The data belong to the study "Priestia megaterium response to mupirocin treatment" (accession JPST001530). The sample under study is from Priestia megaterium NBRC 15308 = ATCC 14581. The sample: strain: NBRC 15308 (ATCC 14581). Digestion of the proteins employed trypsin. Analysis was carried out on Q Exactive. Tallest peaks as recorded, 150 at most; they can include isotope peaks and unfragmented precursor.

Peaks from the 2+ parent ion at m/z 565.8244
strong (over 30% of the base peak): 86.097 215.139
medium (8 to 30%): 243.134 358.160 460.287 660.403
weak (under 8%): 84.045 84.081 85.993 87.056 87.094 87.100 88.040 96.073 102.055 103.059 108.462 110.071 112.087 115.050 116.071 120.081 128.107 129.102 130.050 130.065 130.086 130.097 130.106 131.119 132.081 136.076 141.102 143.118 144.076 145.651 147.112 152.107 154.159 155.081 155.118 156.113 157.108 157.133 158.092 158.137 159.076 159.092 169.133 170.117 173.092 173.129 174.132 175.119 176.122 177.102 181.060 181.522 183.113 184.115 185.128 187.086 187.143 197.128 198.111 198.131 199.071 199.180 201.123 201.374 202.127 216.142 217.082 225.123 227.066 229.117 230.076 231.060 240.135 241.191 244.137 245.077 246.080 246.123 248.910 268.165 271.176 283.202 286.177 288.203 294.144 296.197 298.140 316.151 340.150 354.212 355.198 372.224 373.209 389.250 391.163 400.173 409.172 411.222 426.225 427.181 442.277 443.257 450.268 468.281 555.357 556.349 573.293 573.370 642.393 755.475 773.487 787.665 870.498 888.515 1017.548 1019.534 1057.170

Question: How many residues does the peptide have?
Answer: Residues: 10.

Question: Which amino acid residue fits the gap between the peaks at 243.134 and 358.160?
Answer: Taking the difference yields 115.026, in agreement with aspartate (D), residue mass 115.027.

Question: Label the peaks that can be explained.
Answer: L/I immonium at 86.097, a2 at 215.139, b3 at 358.160, b2 at 243.134, y6 at 660.403, y4 at 460.287, y1 at 175.119, y8 at 888.515, y5 at 573.370, internal LS at 201.123, internal IA-CO at 157.133, L/I immonium M+1 at 87.100, y7 at 773.487, E immonium at 102.055, a2 M+1 at 216.142, internal ED at 245.077, internal LS-CO at 173.129, y3 at 389.250, internal DLS-H2O at 298.140, internal ED-H2O at 227.066, y2-NH3 at 271.176, E-H2O immonium at 84.045, b2 M+1 at 244.137, y2 at 288.203, internal DL at 229.117, y4-NH3 at 443.257, y1-NH3 at 158.092, internal IA at 185.128, internal LS-H2O at 183.113, internal IAT-H2O at 268.165, y4-H2O at 442.277, y9 at 1017.548, b3-H2O at 340.150, internal IAT at 286.177, y3-NH3 at 372.224, internal DLS at 316.151, internal SIAT at 373.209, internal AT at 173.092, y1-H2O at 157.108, internal LS M+1 at 202.127, y6-H2O at 642.393, y5-NH3 at 556.349, R-NH3 immonium at 112.087, y1 M+1 at 176.122, internal IA-CO M+1 at 158.137, internal AT-H2O at 155.081, internal LS-CO M+1 at 174.132, b2-H2O at 225.123, internal ED M+1 at 246.080, internal LS-H2O M+1 at 184.115, y7-H2O at 755.475, y8-H2O at 870.498, D immonium at 88.040, internal ED-CO at 217.082, y5-H2O at 555.357, E immonium M+1 at 103.059

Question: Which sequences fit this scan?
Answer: IEDLSIATIR
Probability correct: 0.99
Alternatives: none

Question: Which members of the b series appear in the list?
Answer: b2 and b3.

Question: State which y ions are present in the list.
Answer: y1, y2, y3, y4, y5, y6, y7, y8 and y9.

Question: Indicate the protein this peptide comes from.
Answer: Transketolase (tkt, A0A0B6ALW7), residues 5 to 14.